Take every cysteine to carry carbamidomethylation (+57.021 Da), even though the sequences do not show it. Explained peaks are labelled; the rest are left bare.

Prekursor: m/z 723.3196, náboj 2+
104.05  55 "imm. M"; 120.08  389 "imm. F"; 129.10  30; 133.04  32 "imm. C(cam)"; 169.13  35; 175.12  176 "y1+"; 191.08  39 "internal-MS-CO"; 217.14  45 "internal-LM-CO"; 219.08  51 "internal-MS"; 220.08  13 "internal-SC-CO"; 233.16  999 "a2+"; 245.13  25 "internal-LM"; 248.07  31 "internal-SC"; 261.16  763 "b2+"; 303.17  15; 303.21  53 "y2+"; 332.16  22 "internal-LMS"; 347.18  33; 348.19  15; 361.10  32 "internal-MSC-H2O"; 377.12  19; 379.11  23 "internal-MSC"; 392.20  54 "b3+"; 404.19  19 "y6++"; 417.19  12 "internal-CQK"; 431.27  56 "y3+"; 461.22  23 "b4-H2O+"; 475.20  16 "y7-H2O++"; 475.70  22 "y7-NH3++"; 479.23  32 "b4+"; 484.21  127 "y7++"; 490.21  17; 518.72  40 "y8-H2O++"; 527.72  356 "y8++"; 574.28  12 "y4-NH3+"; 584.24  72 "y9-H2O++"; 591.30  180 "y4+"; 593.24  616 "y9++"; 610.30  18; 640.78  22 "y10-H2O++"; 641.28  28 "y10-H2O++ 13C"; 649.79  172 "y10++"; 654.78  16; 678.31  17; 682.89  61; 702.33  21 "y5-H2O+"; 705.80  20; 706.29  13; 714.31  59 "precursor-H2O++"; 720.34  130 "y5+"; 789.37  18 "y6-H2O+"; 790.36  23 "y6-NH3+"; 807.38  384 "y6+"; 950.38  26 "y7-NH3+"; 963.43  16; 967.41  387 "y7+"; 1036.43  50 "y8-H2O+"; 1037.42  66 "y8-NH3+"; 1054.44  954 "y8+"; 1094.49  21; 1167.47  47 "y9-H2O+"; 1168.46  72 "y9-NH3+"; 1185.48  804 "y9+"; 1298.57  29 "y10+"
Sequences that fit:
- FLMSCSECQKR: near certain
Modified residues: only the fixed ones
Molecular formula: C58H96N18O19S3
Calculated mass: 1444.6261 Da
Precursor mass error: -1.0 ppm
Backbone bonds with an ion: 10 of 10
Residues the ladder does not order: none

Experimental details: Tandem mass spectra were obtained by HCD. No biological sample was used; the peptides were synthesised.